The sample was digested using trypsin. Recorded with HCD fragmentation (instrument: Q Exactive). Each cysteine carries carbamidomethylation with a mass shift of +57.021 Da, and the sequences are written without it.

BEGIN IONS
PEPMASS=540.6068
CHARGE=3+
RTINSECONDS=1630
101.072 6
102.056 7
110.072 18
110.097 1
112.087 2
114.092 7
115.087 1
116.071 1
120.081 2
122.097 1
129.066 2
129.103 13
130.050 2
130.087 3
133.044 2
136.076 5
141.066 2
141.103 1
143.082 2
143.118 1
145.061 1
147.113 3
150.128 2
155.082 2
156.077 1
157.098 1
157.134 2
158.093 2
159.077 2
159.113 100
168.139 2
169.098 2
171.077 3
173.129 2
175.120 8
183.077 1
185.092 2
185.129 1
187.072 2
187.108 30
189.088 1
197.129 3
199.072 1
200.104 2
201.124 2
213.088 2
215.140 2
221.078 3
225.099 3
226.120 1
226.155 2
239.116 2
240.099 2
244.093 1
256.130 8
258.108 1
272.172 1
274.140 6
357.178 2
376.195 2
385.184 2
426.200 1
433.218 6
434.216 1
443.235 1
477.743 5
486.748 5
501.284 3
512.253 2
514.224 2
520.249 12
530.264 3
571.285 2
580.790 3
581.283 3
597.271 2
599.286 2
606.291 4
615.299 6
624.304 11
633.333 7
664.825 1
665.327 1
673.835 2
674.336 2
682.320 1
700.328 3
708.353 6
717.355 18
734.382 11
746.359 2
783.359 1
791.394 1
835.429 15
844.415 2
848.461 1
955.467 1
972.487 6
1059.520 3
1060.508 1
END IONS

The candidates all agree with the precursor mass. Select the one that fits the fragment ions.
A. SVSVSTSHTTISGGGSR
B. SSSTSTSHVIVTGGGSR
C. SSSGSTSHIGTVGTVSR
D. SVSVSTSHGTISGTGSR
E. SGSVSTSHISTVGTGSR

Option A. For the b and y ions, the match counts are 17 for A, 4 for B, 1 for C, 12 for D and 2 for E.

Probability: 99%
Peak identities:
y(1): 175.12
y(4): 376.20
y(5): 433.22
y(6): 520.25
y(7): 633.33
y(8): 734.38
y(9): 835.43
y(10): 972.49
y(10)++: 486.75
y(11): 1059.52
y(11)++: 530.26
y(12)++: 580.79
y(13)++: 624.30
y(14)++: 673.84
y(15)++: 717.36
b(2): 187.11
b(3): 274.14
y(1)-NH3: 158.09
y(10)-NH3: 955.47
y(10)-H2O++: 477.74
y(13)-H2O++: 615.30
y(14)-NH3++: 665.33
y(15)-H2O++: 708.35
b(2)-H2O: 169.10
b(3)-H2O: 256.13
a(2): 159.11
SG internal: 145.06
ST-H2O internal: 171.08
IS-CO internal: 173.13
ST internal: 189.09
TI-H2O internal: 197.13
IS internal: 201.12
TI internal: 215.14
SH internal: 225.10
HT internal: 239.12
imm H: 110.07
imm R-NH3: 112.09
y(14)++ isotope: 674.34